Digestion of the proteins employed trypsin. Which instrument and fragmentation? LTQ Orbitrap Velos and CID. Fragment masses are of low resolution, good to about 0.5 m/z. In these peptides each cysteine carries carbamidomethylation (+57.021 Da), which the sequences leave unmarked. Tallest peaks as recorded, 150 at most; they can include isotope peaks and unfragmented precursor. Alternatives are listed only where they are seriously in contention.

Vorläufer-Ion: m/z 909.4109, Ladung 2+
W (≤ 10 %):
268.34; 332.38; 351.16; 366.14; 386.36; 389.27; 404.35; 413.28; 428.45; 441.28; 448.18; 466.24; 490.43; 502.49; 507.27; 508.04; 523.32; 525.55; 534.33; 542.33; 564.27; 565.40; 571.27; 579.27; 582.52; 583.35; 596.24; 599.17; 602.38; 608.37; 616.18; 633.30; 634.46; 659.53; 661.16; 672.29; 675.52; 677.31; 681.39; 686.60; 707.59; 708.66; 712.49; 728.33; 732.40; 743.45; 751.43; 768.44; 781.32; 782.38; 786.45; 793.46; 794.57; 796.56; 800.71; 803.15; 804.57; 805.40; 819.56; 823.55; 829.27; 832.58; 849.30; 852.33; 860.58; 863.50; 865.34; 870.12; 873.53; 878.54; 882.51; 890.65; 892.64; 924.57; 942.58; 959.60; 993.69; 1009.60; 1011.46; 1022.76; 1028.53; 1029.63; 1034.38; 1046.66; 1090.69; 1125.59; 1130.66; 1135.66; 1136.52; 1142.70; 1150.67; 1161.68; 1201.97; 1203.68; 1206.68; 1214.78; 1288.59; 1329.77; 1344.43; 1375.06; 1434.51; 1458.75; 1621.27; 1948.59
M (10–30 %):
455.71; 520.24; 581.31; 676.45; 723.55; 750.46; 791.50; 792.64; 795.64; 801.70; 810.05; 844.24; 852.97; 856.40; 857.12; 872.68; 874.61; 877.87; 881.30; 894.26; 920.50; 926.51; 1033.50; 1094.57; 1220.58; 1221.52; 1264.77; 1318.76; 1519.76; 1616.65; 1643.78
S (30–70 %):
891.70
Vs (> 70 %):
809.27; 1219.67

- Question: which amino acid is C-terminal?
  R, that is, arginine.

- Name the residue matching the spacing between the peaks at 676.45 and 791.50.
  The peaks are 115.05 apart, matching aspartate (D) with residue mass 115.03.

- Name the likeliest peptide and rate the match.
  NSPSNVWIEDWEADR (confident)

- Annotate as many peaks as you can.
  809.27 → y13++
1219.67 → y9
1519.76 → y12
1033.50 → y8
676.45 → y5
1318.76 → y10
920.50 → y7
791.50 → y6
1220.58 → y9 M+1
1643.78 → b14
581.31 → b6-H2O
1125.59 → b10-NH3
1009.60 → b9-H2O
490.43 → y4
386.36 → b4
1142.70 → b10
1034.38 → y8 M+1
677.31 → y5 M+1
768.44 → b7-NH3